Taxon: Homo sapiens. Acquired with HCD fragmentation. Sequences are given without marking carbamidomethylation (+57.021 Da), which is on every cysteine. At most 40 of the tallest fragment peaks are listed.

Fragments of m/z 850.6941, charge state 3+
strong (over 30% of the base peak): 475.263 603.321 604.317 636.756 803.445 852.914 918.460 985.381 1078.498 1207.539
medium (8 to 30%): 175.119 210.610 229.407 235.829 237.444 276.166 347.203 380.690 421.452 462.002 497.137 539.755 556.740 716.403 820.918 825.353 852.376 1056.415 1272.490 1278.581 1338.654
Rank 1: LLHDCDACATDAECDSIQQATR
ID confidence: 0.99
Calculated mass: 2549.0581 Da
Error: +0.9 ppm
Matched intensity: 70%
Cleavages seen: 14 of 21
From protein: Nesprin-1 (SYNE1, Q8NF91)
Location: 7953-7974
Neutral mass: 2549.060 Da
Residues whose order the peaks leave open: L1-A7, T10-D11
Peak assignments: 175.119 y(1); 276.166 y(2); 347.203 y(3); 475.263 y(4); 603.321 y(5); 716.403 y(6); 803.445 y(7); 918.460 y(8); 1078.498 y(9); 539.755 y(9)++; 1207.539 y(10); 1278.581 y(11); 825.353 b(7); 985.381 b(8); 1056.415 b(9); 1272.490 b(11); 636.756 b(11)++